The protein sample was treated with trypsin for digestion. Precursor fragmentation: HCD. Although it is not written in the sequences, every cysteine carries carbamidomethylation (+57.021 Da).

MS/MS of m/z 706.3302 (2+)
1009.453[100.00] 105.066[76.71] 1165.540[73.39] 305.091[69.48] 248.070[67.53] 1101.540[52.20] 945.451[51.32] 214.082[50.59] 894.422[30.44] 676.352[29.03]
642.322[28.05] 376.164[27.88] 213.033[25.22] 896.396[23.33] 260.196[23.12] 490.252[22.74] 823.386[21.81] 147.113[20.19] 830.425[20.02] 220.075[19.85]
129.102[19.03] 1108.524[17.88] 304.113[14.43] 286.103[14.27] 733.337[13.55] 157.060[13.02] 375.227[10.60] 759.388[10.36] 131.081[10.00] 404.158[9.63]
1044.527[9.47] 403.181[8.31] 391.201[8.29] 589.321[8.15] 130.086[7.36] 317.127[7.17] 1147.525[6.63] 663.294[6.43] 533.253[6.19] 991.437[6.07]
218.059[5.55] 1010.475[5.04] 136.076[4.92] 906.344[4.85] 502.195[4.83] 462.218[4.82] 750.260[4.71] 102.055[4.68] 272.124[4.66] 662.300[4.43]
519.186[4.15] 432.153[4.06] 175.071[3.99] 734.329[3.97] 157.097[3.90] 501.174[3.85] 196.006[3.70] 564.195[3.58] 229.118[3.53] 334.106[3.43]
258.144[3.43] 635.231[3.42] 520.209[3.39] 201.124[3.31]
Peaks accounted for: {"147.11": "y1 +K", "462.22": "y4 +ADE", "533.25": "y5 +A", "662.30": "y6 +E", "733.34": "y7 +A", "896.40": "y8 +Y", "175.07": "b2 +SS", "304.11": "b3 +E", "403.18": "b4 +V", "129.10": "y1-H2O", "130.09": "y1-NH3", "258.14": "y2-H2O", "157.06": "b2-H2O", "286.10": "b3-H2O", "102.06": "E immonium", "136.08": "Y immonium"}
Suggested sequence: SSEVLYAEAADEK
Est. probability: 90%
Could also be: -
PTMs: none | Elemental formula: C60H94N14O25 | Calculated monoisotopic mass: 1410.6515 Da | Matched intensity: 15% | Bond coverage: 9 of 12 | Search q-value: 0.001 | Observed mass: 1410.646 Da | Residues the ladder does not order: A10-E12